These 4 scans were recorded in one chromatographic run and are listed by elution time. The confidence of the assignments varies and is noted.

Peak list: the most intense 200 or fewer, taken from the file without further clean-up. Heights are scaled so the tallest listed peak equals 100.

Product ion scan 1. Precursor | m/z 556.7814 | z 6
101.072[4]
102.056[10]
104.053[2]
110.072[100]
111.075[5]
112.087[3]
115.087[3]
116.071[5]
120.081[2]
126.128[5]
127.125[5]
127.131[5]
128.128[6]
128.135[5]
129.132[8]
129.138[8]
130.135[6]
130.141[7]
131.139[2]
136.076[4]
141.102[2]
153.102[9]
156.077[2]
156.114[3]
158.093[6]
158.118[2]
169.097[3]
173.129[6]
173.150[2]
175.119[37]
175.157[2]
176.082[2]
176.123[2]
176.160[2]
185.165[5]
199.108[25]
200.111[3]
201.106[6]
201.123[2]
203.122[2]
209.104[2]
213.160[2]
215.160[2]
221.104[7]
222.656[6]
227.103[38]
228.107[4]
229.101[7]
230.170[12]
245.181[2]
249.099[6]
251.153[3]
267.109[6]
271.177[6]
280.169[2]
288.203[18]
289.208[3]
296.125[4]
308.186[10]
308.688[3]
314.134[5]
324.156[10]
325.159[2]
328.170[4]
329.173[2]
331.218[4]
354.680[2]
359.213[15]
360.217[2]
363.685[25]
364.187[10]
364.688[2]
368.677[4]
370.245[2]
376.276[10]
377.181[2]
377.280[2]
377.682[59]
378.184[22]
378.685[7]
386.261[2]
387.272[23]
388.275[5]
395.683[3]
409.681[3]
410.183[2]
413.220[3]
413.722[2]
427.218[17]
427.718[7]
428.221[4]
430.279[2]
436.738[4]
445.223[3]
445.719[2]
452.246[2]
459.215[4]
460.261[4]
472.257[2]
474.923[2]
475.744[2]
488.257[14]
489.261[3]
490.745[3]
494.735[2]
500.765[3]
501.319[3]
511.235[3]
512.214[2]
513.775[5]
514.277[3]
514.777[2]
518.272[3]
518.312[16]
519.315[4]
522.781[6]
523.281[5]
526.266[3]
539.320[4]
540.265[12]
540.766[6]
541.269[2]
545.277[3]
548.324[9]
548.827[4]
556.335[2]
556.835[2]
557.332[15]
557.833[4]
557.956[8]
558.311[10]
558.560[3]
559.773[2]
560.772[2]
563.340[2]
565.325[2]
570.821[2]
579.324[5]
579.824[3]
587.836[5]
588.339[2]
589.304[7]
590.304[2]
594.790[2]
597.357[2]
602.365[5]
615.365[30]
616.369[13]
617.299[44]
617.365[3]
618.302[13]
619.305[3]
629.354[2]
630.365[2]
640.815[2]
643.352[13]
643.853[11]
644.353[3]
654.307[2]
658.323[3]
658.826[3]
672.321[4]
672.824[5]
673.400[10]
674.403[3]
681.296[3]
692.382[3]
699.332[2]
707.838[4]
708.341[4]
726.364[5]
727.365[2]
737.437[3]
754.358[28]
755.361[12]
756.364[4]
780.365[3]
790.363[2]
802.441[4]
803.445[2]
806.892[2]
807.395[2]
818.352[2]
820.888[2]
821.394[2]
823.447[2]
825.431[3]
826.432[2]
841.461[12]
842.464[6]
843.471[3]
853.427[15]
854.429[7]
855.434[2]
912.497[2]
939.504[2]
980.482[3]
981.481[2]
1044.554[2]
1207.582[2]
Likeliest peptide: (tmt)-EEEHVPEPESIVHREEEHAPEPMVLR isolated at M+2, near certain
Modified residues: a TMT 6/10/11-plex tag on the N-terminus
Theoretical neutral mass: 3332.6298 Da
Backbone bonds with an ion: 14 of 25
Source protein: Cardiomyopathy-associated protein 5 (Cmya5, E9QLJ0)
Position in protein: 633-658
Species: Mus musculus
Neutral mass: 3334.645 Da (M+2 peak)
Peak assignments: 175.119 -> y1, 288.203 -> y2, 387.272 -> y3, 518.312 -> y4, 615.365 -> y5, 308.186 -> y5 2+, 841.461 -> y7, 912.497 -> y8, 359.213 -> b1, 488.257 -> b2, 617.299 -> b3, 754.358 -> b4, 377.682 -> b4 2+, 853.427 -> b5, 427.218 -> b5 2+, 475.744 -> b6 2+, 540.265 -> b7 2+, 158.093 -> y1-NH3, 271.177 -> y2-NH3, 370.245 -> y3-NH3, 823.447 -> y7-H2O, 368.677 -> b4-H2O 2+, 331.218 -> a1, 460.261 -> a2, 589.304 -> a3, 726.364 -> a4, 825.431 -> a5, 141.102 -> int. AP-CO, 169.097 -> int. AP, 173.129 -> int. SI-CO, 185.165 -> int. IV-CO, 199.108 -> int. PE-CO, 201.106 -> int. PM-CO, 201.123 -> int. SI, 209.104 -> int. HA, 213.160 -> int. IV, 227.103 -> int. PE, 229.101 -> int. PM, 249.099 -> int. EH-H2O, 267.109 -> int. EH, 296.125 -> int. PES-H2O, 314.134 -> int. PES, 324.156 -> int. PEP, 328.170 -> int. PMV, 102.056 -> imm. E, 104.053 -> imm. M, 110.072 -> imm. H, 112.087 -> imm. R-NH3, 230.170 -> cleaved tag, 126.128 -> reporter, 127.125 -> reporter, 127.131 -> reporter, 128.128 -> reporter, 128.135 -> reporter, 129.132 -> reporter, 129.138 -> reporter, 130.135 -> reporter, 130.141 -> reporter, 131.139 -> reporter, 111.075 -> imm. H 13C, 176.123 -> y1 13C, 200.111 -> int. PE-CO 13C, 228.107 -> int. PE 13C, 289.208 -> y2 13C, 308.688 -> y5 2+ 13C, 325.159 -> int. PEP 13C, 329.173 -> int. PMV 13C, 360.217 -> b1 13C, 378.184 -> b4 2+ 13C, 378.685 -> b4 2+ 13C2, 388.275 -> y3 13C, 427.718 -> b5 2+ 13C, 428.221 -> b5 2+ 13C2, 489.261 -> b2 13C, 519.315 -> y4 13C, 540.766 -> b7 2+ 13C, 541.269 -> b7 2+ 13C2, 590.304 -> a3 13C, 616.369 -> y5 13C, 618.302 -> b3 13C, 619.305 -> b3 13C2, 727.365 -> a4 13C, 755.361 -> b4 13C, 756.364 -> b4 13C2, 826.432 -> a5 13C, 842.464 -> y7 13C, 843.471 -> y7 13C2, 854.429 -> b5 13C, 855.434 -> b5 13C2

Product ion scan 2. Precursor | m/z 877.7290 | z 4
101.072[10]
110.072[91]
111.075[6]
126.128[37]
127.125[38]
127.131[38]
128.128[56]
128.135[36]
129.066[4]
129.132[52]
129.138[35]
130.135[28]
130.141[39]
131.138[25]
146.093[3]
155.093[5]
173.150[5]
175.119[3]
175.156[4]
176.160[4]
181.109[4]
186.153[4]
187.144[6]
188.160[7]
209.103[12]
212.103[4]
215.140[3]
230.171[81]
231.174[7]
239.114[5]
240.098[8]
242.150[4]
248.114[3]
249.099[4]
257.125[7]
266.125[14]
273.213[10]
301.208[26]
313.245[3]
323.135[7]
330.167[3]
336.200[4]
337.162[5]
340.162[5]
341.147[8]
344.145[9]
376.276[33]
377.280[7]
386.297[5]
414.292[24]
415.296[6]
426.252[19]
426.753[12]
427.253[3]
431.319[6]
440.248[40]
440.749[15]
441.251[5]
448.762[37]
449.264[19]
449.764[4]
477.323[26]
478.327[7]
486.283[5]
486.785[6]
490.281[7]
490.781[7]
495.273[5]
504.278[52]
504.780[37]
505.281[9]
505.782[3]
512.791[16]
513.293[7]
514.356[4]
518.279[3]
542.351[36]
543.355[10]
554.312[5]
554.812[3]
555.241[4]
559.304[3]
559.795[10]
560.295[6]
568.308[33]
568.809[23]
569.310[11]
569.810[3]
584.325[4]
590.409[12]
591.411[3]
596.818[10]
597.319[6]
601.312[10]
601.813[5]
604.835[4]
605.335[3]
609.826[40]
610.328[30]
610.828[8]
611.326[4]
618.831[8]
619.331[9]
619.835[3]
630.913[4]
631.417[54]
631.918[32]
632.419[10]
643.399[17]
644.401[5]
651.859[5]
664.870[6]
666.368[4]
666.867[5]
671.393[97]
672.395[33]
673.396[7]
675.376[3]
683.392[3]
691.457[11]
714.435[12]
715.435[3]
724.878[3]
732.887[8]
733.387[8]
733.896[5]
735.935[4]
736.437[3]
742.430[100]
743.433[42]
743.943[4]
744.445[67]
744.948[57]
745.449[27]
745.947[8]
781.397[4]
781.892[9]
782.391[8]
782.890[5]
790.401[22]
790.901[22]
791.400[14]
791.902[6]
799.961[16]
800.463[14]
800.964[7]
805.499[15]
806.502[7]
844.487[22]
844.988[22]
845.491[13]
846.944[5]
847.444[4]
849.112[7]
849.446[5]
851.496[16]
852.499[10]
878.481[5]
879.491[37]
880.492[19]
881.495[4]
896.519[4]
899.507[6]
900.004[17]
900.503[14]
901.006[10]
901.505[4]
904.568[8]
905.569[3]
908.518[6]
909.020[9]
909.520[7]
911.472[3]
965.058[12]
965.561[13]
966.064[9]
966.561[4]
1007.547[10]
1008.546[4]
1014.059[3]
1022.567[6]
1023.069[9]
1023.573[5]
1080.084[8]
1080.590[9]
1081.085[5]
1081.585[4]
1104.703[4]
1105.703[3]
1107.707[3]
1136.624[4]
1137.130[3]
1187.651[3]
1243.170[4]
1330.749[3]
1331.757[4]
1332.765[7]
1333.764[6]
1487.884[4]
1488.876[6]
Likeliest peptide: (tmt)-ALQEAHQQTLDDLQAEED(-h2o)K(tmt)VNTLTK(tmt), likely; or (tmt)-ALQEAHQQTLDDLQAEE(-h2o)DK(tmt)VNTLTK(tmt), long shot
The peaks do not settle the modification site.
Neutral mass: 3506.887 Da
Peak assignments for the leading candidate: 376.276 -> y1, 477.323 -> y2, 590.409 -> y3, 691.457 -> y4, 805.499 -> y5, 904.568 -> y6, 631.417 -> y7 2+, 1487.884 -> y9, 744.445 -> y9 2+, 844.487 -> y11 2+, 908.518 -> y12 2+, 965.058 -> y13 2+, 1022.567 -> y14 2+, 1080.084 -> y15 2+, 1136.624 -> y16 2+, 301.208 -> b1, 414.292 -> b2, 542.351 -> b3, 671.393 -> b4, 742.430 -> b5, 879.491 -> b6, 440.248 -> b6 2+, 1007.547 -> b7, 504.278 -> b7 2+, 568.308 -> b8 2+, 618.831 -> b9 2+, 675.376 -> b10 2+, 732.887 -> b11 2+, 790.401 -> b12 2+, 846.944 -> b13 2+, 735.935 -> y9-NH3 2+, 799.961 -> y10-H2O 2+, 899.507 -> y12-H2O 2+, 900.004 -> y12-NH3 2+, 1014.059 -> y14-NH3 2+, 495.273 -> b7-H2O 2+, 559.304 -> b8-H2O 2+, 559.795 -> b8-NH3 2+, 609.826 -> b9-H2O 2+, 666.368 -> b10-H2O 2+, 666.867 -> b10-NH3 2+, 781.397 -> b12-H2O 2+, 781.892 -> b12-NH3 2+, 273.213 -> a1, 386.297 -> a2, 514.356 -> a3, 643.399 -> a4, 714.435 -> a5, 851.496 -> a6, 181.109 -> int. AH-CO, 187.144 -> int. TL-CO, 209.103 -> int. AH, 215.140 -> int. TL, 242.150 -> int. LQ, 257.125 -> int. QQ, 266.125 -> int. HQ, 330.167 -> int. TLD, 337.162 -> int. AHQ, 344.145 -> int. LDD, 584.325 -> int. ED(-h2o)K(tmt), 683.392 -> int. ED(-h2o)K(tmt)V, 101.072 -> imm. Q, 110.072 -> imm. H, 230.171 -> cleaved tag, 126.128 -> reporter, 127.125 -> reporter, 127.131 -> reporter, 128.128 -> reporter, 128.135 -> reporter, 129.132 -> reporter, 129.138 -> reporter, 130.135 -> reporter, 130.141 -> reporter, 131.138 -> reporter, 111.075 -> imm. H 13C, 231.174 -> cleaved tag 13C, 377.280 -> y1 13C, 415.296 -> b2 13C, 440.749 -> b6 2+ 13C, 441.251 -> b6 2+ 13C2, 478.327 -> y2 13C, 504.780 -> b7 2+ 13C, 505.281 -> b7 2+ 13C2, 505.782 -> b7 2+ 13C3, 543.355 -> b3 13C, 560.295 -> b8-NH3 2+ 13C, 568.809 -> b8 2+ 13C, 569.310 -> b8 2+ 13C2, 569.810 -> b8 2+ 13C3, 591.411 -> y3 13C, 610.328 -> b9-H2O 2+ 13C, 610.828 -> b9-H2O 2+ 13C2, 611.326 -> b9-H2O 2+ 13C3, 619.331 -> b9 2+ 13C, 619.835 -> b9 2+ 13C2, 631.918 -> y7 2+ 13C, 632.419 -> y7 2+ 13C2, 644.401 -> a4 13C, 672.395 -> b4 13C, 673.396 -> b4 13C2, 715.435 -> a5 13C, 733.387 -> b11 2+ 13C, 736.437 -> y9-NH3 2+ 13C, 743.433 -> b5 13C, 744.948 -> y9 2+ 13C, 745.449 -> y9 2+ 13C2, 745.947 -> y9 2+ 13C3, 782.391 -> b12-NH3 2+ 13C, 782.890 -> b12-NH3 2+ 13C2, 790.901 -> b12 2+ 13C, 791.400 -> b12 2+ 13C2, 791.902 -> b12 2+ 13C3, 800.463 -> y10-H2O 2+ 13C, 800.964 -> y10-H2O 2+ 13C2, 806.502 -> y5 13C, 844.988 -> y11 2+ 13C, 845.491 -> y11 2+ 13C2, 847.444 -> b13 2+ 13C, 852.499 -> a6 13C, 880.492 -> b6 13C, 881.495 -> b6 13C2, 900.503 -> y12-NH3 2+ 13C, 901.006 -> y12-NH3 2+ 13C2, 901.505 -> y12-NH3 2+ 13C3, 905.569 -> y6 13C, 909.020 -> y12 2+ 13C, 909.520 -> y12 2+ 13C2, 965.561 -> y13 2+ 13C, 966.064 -> y13 2+ 13C2, 966.561 -> y13 2+ 13C3, 1008.546 -> b7 13C, 1023.069 -> y14 2+ 13C, 1023.573 -> y14 2+ 13C2, 1080.590 -> y15 2+ 13C, 1081.085 -> y15 2+ 13C2, 1081.585 -> y15 2+ 13C3, 1137.130 -> y16 2+ 13C, 1488.876 -> y9 13C

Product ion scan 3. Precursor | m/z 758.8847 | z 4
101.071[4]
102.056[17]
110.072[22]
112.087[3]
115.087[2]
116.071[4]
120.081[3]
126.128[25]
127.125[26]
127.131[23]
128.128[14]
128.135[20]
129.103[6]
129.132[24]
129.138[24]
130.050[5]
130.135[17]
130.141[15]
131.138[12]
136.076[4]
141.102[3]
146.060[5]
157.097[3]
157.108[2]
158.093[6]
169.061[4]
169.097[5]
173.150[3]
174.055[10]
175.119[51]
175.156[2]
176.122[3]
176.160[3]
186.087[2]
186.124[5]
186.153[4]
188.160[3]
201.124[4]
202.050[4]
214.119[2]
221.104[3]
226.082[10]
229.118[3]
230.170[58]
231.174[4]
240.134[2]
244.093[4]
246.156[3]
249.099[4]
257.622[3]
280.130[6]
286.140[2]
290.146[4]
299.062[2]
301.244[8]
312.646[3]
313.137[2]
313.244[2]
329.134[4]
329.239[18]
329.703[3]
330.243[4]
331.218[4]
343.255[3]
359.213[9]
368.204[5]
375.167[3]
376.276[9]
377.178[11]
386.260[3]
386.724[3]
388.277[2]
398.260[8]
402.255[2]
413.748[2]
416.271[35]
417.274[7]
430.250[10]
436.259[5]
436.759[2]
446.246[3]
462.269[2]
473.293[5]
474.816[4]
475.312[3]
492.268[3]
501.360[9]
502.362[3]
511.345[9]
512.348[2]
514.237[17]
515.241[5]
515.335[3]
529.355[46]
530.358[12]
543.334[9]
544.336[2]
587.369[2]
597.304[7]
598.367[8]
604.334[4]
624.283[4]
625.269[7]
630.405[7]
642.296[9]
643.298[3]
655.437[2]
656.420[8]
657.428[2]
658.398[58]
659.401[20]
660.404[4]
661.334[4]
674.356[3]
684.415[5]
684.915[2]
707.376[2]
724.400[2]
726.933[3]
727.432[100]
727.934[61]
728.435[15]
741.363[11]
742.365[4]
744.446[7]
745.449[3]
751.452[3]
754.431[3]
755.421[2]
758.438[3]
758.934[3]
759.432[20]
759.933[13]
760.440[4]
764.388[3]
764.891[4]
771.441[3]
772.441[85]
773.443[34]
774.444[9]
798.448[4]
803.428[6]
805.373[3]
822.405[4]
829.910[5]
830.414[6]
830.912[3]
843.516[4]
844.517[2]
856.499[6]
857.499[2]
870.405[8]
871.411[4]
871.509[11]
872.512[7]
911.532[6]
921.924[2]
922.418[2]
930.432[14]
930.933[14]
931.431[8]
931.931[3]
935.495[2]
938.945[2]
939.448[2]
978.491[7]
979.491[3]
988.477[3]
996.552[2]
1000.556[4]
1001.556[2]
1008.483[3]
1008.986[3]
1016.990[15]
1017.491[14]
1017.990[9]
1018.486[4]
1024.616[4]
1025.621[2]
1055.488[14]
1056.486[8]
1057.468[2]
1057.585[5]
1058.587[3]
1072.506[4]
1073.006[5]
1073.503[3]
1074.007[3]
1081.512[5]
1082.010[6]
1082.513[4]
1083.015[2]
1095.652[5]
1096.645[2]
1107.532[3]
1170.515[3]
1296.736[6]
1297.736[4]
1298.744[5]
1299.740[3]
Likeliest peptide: (tmt)-VSLENVEGVW(diox)MK(tmt)DGQEVQHSDR, likely; or (tmt)-VSLENVEGVWM(diox)K(tmt)DGQEVQHSDR, long shot
The peaks do not settle the modification site.
Source protein: Titin (Ttn, A2ASS6)
Position in protein: 2385-2406
Species: Mus musculus
Neutral mass: 3031.510 Da
Peak assignments for the leading candidate: 175.119 -> y1, 290.146 -> y2, 377.178 -> y3, 514.237 -> y4, 257.622 -> y4 2+, 642.296 -> y5, 741.363 -> y6, 870.405 -> y7, 1055.488 -> y9, 1170.515 -> y10, 764.388 -> y11 2+, 829.910 -> y12 2+, 938.945 -> y13 2+, 988.477 -> y14 2+, 1016.990 -> y15 2+, 1081.512 -> y16 2+, 329.239 -> b1, 416.271 -> b2, 529.355 -> b3, 658.398 -> b4, 772.441 -> b5, 871.509 -> b6, 1000.556 -> b7, 157.108 -> y1-H2O, 158.093 -> y1-NH3, 624.283 -> y5-H2O, 625.269 -> y5-NH3, 312.646 -> y5-H2O 2+, 313.137 -> y5-NH3 2+, 930.432 -> y13-NH3 2+, 1008.483 -> y15-NH3 2+, 1072.506 -> y16-H2O 2+, 398.260 -> b2-H2O, 511.345 -> b3-H2O, 754.431 -> b5-H2O, 755.421 -> b5-NH3, 301.244 -> a1, 388.277 -> a2, 501.360 -> a3, 630.405 -> a4, 744.446 -> a5, 843.516 -> a6, 129.103 -> int. GV-CO, 157.097 -> int. GV, 186.087 -> int. GQ, 186.124 -> int. NV-CO, 201.124 -> int. SL, 214.119 -> int. NV, 226.082 -> int. EN-H2O, 229.118 -> int. VE, 244.093 -> int. EN, 286.140 -> int. VEG, 375.167 -> int. GVW(diox), 473.293 -> int. K(tmt)D, 604.334 -> int. MK(tmt)D, 707.376 -> int. W(diox)MK(tmt), 822.405 -> int. W(diox)MK(tmt)D, 101.071 -> imm. Q, 102.056 -> imm. E, 110.072 -> imm. H, 112.087 -> imm. R-NH3, 230.170 -> cleaved tag, 126.128 -> reporter, 127.125 -> reporter, 127.131 -> reporter, 128.128 -> reporter, 128.135 -> reporter, 129.132 -> reporter, 129.138 -> reporter, 130.135 -> reporter, 130.141 -> reporter, 131.138 -> reporter, 176.122 -> y1 13C, 231.174 -> cleaved tag 13C, 330.243 -> b1 13C, 417.274 -> b2 13C, 502.362 -> a3 13C, 512.348 -> b3-H2O 13C, 515.241 -> y4 13C, 530.358 -> b3 13C, 643.298 -> y5 13C, 659.401 -> b4 13C, 660.404 -> b4 13C2, 742.365 -> y6 13C, 745.449 -> a5 13C, 764.891 -> y11 2+ 13C, 773.443 -> b5 13C, 774.444 -> b5 13C2, 830.414 -> y12 2+ 13C, 830.912 -> y12 2+ 13C2, 844.517 -> a6 13C, 871.411 -> y7 13C, 872.512 -> b6 13C, 930.933 -> y13-NH3 2+ 13C, 931.431 -> y13-NH3 2+ 13C2, 931.931 -> y13-NH3 2+ 13C3, 939.448 -> y13 2+ 13C, 1001.556 -> b7 13C, 1008.986 -> y15-NH3 2+ 13C, 1017.491 -> y15 2+ 13C, 1017.990 -> y15 2+ 13C2, 1018.486 -> y15 2+ 13C3, 1056.486 -> y9 13C, 1073.006 -> y16-H2O 2+ 13C, 1073.503 -> y16-H2O 2+ 13C2, 1074.007 -> y16-H2O 2+ 13C3, 1082.010 -> y16 2+ 13C, 1082.513 -> y16 2+ 13C2, 1083.015 -> y16 2+ 13C3

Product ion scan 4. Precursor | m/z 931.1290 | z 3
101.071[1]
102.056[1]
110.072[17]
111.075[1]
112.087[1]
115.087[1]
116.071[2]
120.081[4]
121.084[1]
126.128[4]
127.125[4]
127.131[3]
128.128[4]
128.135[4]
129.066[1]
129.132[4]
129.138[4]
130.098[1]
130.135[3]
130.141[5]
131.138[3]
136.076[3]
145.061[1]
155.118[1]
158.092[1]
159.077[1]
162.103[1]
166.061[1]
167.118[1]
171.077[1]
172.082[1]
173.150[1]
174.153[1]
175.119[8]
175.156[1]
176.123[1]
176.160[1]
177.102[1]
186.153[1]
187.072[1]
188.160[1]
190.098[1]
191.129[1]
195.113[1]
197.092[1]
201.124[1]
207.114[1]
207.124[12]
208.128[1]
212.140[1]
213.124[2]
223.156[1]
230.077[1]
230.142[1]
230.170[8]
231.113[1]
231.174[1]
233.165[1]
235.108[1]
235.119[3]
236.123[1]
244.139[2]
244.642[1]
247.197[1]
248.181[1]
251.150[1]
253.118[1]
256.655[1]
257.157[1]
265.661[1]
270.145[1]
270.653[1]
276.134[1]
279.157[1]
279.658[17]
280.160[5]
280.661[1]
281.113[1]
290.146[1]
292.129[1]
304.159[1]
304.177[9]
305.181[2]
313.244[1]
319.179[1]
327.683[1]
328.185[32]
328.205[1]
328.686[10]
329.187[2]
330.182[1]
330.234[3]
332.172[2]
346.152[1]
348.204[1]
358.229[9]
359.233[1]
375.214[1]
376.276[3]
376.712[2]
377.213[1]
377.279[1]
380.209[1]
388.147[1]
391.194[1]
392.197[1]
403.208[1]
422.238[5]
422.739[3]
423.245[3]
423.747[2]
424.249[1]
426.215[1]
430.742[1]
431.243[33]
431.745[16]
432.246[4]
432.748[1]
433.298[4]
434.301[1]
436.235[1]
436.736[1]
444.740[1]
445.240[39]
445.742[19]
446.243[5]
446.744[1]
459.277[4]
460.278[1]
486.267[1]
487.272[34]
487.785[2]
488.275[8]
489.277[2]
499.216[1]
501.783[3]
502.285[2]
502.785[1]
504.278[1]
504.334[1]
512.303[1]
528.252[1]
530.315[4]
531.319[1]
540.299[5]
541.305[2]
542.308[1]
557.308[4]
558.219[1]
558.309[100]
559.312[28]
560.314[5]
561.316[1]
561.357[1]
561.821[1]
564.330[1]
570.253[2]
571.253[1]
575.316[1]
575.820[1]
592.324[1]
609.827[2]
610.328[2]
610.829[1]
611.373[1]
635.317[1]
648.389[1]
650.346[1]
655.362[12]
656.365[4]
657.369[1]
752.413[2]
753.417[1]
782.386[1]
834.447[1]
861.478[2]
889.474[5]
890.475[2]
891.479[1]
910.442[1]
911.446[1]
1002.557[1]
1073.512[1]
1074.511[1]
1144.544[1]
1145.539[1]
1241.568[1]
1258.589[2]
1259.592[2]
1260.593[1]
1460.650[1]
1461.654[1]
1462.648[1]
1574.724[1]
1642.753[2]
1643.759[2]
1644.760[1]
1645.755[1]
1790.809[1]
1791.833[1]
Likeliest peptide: (tmt)-QEAPPHIFS(-h2o)ISDNAYQFMLTDR, very likely
Modified residues: a TMT 6/10/11-plex tag on the N-terminus and dehydration on S9
Theoretical neutral mass: 2790.3638 Da
Backbone bonds with an ion: 20 of 21
Neutral mass: 2790.365 Da
Peak assignments: 175.119 -> y1, 290.146 -> y2, 391.194 -> y3, 504.278 -> y4, 635.317 -> y5, 782.386 -> y6, 910.442 -> y7, 1073.512 -> y8, 1144.544 -> y9, 1258.589 -> y10, 1460.650 -> y12, 1642.753 -> y14, 358.229 -> b1, 487.272 -> b2, 558.309 -> b3, 655.362 -> b4, 752.413 -> b5, 889.474 -> b6, 445.240 -> b6 2+, 1002.557 -> b7, 501.783 -> b7 2+, 575.316 -> b8 2+, 609.827 -> b9 2+, 158.092 -> y1-NH3, 486.267 -> y4-H2O, 528.252 -> y8-H2O 2+, 1241.568 -> y10-NH3, 540.299 -> b3-H2O, 436.235 -> b6-H2O 2+, 330.234 -> a1, 459.277 -> a2, 530.315 -> a3, 861.478 -> a6, 167.118 -> int. PP-CO, 195.113 -> int. PP, 201.124 -> int. IS, 207.114 -> int. AY-CO, 207.124 -> int. PH-CO, 223.156 -> int. HI-CO, 230.077 -> int. DN, 235.108 -> int. AY, 235.119 -> int. PH, 251.150 -> int. HI, 270.145 -> int. S(-h2o)IS, 276.134 -> int. QF, 292.129 -> int. YQ, 330.182 -> int. IFS(-h2o), 332.172 -> int. PPH, 348.204 -> int. PHI, 388.147 -> int. SDNA, 403.208 -> int. APPH, 592.324 -> int. PPHIF, 101.071 -> imm. Q, 102.056 -> imm. E, 110.072 -> imm. H, 112.087 -> imm. R-NH3, 120.081 -> imm. F, 136.076 -> imm. Y, 230.170 -> cleaved tag, 126.128 -> reporter, 127.125 -> reporter, 127.131 -> reporter, 128.128 -> reporter, 128.135 -> reporter, 129.132 -> reporter, 129.138 -> reporter, 130.135 -> reporter, 130.141 -> reporter, 131.138 -> reporter, 111.075 -> imm. H 13C, 121.084 -> imm. F 13C, 176.123 -> y1 13C, 208.128 -> int. PH-CO 13C, 231.174 -> cleaved tag 13C, 236.123 -> int. PH 13C, 359.233 -> b1 13C, 392.197 -> y3 13C, 436.736 -> b6-H2O 2+ 13C, 445.742 -> b6 2+ 13C, 446.243 -> b6 2+ 13C2, 446.744 -> b6 2+ 13C3, 460.278 -> a2 13C, 488.275 -> b2 13C, 489.277 -> b2 13C2, 502.285 -> b7 2+ 13C, 502.785 -> b7 2+ 13C2, 531.319 -> a3 13C, 541.305 -> b3-H2O 13C, 542.308 -> b3-H2O 13C2, 559.312 -> b3 13C, 560.314 -> b3 13C2, 561.316 -> b3 13C3, 575.820 -> b8 2+ 13C, 610.328 -> b9 2+ 13C, 610.829 -> b9 2+ 13C2, 656.365 -> b4 13C, 657.369 -> b4 13C2, 753.417 -> b5 13C, 890.475 -> b6 13C, 891.479 -> b6 13C2, 911.446 -> y7 13C, 1074.511 -> y8 13C, 1145.539 -> y9 13C, 1259.592 -> y10 13C, 1260.593 -> y10 13C2, 1461.654 -> y12 13C, 1462.648 -> y12 13C2, 1643.759 -> y14 13C, 1644.760 -> y14 13C2, 1645.755 -> y14 13C3

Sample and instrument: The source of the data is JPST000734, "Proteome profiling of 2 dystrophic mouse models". Species: Mus musculus. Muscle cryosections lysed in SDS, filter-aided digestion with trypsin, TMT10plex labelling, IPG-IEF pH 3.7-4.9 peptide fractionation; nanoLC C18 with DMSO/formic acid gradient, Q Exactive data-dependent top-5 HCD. Conditions of this sample: strain: C57BL/6 background; material: tibialis anterior muscle; health: mixed: healthy and Duchenne muscular dystrophy models; multiplexed genotypes: wild type, mdx, mdx52 (3 mice each); fraction: IEF fraction 45. The protease used was trypsin. Acquisition details: instrument Q Exactive, fragmentation HCD.